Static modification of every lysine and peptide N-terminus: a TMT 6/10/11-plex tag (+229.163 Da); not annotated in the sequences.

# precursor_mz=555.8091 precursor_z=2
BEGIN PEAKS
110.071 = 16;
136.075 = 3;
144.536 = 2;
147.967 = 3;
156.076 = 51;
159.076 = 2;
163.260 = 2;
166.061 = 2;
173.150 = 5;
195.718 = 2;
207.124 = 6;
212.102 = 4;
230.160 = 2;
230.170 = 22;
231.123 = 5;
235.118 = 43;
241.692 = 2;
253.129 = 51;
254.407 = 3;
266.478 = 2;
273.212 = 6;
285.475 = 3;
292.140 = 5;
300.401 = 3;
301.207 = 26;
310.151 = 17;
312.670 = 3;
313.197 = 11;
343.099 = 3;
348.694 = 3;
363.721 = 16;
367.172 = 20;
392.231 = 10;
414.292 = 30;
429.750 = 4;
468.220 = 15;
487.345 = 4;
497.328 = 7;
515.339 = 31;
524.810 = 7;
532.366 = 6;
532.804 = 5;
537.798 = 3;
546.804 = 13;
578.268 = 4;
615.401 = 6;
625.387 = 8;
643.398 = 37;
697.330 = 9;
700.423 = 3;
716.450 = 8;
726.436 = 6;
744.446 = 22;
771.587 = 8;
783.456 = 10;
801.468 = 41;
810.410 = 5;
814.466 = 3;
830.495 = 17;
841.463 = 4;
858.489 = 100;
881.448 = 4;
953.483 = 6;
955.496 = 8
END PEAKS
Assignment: ALTQTGGPH, confident
Mods: only the fixed ones
Precursor error: +0.4 ppm
Intensity explained: 81%
Cleavages seen: 8 of 8
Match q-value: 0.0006
Measured neutral mass: 1109.604 Da
Order not shown by the fragments: none
What each peak is:
y1 156.08
y2 253.13
y3 310.15
y4 367.17
y5 468.22
y7 697.33
y8 810.41
b1 301.21
b2 414.29
b3 515.34
b4 643.40
b5 744.45
b6 801.47
b7 858.49
y2-H2O 235.12
y3-H2O 292.14
y6-H2O 578.27
b3-H2O 497.33
b4-H2O 625.39
b5-H2O 726.44
b6-H2O 783.46
b7-NH3 841.46
a1 273.21
a3 487.35
a4 615.40
a5 716.45
a7 830.50
precursor-H2O++ 546.80
int. TG 159.08
int. GGP 212.10
imm(H) 110.07
intact tag 230.17

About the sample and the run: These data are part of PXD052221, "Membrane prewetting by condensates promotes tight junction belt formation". Species sampled: Canis lupus familiaris. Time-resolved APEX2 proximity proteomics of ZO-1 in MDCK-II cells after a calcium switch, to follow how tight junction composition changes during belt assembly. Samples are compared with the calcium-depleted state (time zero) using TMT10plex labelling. Experimental condition: strain: MDCK-II. The digesting enzyme was trypsin. These spectra were measured on Orbitrap Fusion Lumos.